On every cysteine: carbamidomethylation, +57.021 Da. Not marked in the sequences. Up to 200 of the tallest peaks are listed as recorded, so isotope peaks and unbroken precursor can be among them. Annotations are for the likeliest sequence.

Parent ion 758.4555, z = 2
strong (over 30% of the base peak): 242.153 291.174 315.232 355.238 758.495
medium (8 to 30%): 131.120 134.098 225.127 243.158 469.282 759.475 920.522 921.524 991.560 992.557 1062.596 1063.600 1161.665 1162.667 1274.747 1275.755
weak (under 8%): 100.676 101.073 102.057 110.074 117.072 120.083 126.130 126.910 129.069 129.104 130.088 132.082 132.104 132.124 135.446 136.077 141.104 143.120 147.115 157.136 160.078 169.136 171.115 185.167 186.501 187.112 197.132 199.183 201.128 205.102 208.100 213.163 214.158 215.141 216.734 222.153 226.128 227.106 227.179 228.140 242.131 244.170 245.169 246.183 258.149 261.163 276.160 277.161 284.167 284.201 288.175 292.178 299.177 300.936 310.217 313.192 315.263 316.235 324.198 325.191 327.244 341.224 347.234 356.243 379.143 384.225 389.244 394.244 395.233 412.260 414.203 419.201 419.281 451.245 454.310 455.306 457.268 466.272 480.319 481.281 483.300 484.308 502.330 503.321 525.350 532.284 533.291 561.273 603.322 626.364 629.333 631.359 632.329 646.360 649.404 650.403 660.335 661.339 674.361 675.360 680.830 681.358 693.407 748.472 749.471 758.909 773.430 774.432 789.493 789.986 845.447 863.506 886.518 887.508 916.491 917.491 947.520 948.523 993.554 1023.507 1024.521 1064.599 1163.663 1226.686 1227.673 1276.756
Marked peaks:
immonium Q 101.073
immonium E 102.057
immonium F 120.083
y1-H2O 129.104
y1-NH3 130.088
internal VA-CO 143.120
y1 147.115
internal VA 171.115
internal IV-CO 185.167
internal IL-CO 199.183
internal IV 213.163
a2 214.158
b2-NH3 225.127
b2-NH3 M+1 226.128
internal IL 227.179
b2 242.153
b2 M+1 243.158
y2-H2O 258.149
internal FI 261.163
y2 276.160
internal IVA 284.201
internal VAAG 299.177
a3 327.244
internal QIV 341.224
b3 355.238
b3 M+1 356.243
y3 389.244
internal QIVA 412.260
internal GDVF 419.201
b4 454.310
y4 502.330
b5 525.350
y5 649.404
y5 M+1 650.403
y6 748.472
y6 M+1 749.471
y7 863.506
y8 920.522
y8 M+1 921.524
y9 991.560
y9 M+1 992.557
y9 M+2 993.554
y10 1062.596
y10 M+1 1063.600
y10 M+2 1064.599
y11 1161.665
y11 M+1 1162.667
y11 M+2 1163.663
y12 1274.747
y12 M+1 1275.755
y12 M+2 1276.756
Plausible peptides:
* IQIVAAGDVFILEK [confident, 99%]
PTMs: none
Elemental formula: C71H118N16O20
Theoretical neutral mass: 1514.8708 Da
Matched intensity: 56%
Bonds covered: 12 of 13
Protein match: MBL fold metallo-hydrolase (RAK27_00565, A0AAW9JRE9)
Protein's organism: Carnobacterium maltaromaticum

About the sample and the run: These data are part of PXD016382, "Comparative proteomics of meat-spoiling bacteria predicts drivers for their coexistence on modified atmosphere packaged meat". The digestion used trypsin. Spectra were recorded on Q Exactive HF-X using HCD fragmentation.